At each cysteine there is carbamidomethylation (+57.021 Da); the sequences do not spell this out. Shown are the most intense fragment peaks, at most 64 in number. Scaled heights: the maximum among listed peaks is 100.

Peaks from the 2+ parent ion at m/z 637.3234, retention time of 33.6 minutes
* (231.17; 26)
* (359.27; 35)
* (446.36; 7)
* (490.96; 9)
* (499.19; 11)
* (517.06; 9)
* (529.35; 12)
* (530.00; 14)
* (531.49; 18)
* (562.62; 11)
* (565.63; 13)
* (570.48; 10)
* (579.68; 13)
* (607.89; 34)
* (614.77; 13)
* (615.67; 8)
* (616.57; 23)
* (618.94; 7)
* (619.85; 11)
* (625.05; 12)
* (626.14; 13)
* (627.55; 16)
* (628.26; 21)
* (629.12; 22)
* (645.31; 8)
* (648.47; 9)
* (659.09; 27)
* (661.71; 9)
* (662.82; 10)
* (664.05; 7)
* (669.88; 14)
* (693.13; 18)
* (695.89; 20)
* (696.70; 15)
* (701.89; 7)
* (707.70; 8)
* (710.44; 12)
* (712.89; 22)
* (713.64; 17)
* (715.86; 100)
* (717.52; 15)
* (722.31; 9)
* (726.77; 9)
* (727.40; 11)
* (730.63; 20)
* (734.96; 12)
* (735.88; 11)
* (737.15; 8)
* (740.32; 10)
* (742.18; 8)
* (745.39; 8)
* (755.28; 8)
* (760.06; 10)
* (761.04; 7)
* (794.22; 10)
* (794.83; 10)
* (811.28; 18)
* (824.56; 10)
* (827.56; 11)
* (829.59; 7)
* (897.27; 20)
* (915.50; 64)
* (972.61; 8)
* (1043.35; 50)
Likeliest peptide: TAEWGLSAVKPD [98%]
Elemental formula: C57H88N14O19
Theoretical neutral mass: 1272.6350 Da
Precursor error: -2.2 ppm
Explained intensity: 18%
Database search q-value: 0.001
Peptide ends: one end was not made by the enzyme
Order not shown by the fragments: T1-E3, W4-S7, A8-V9, P11-D12
Interpreted peaks:
231.17 y2
359.27 y3
529.35 y5
628.26 prec-H2O 2+
727.40 b7-H2O
745.39 b7
915.50 b9
972.61 y9

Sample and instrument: Organism of origin: Arabidopsis thaliana. Recorded for this sample: material: recombinant phototropin2 protein; genotype: wild type Phot2. Proteins were cut into peptides with trypsin. Precursors were fragmented using CID; instrument: LTQ Orbitrap. Fragments were measured at unit resolution, so match them within 0.5 m/z.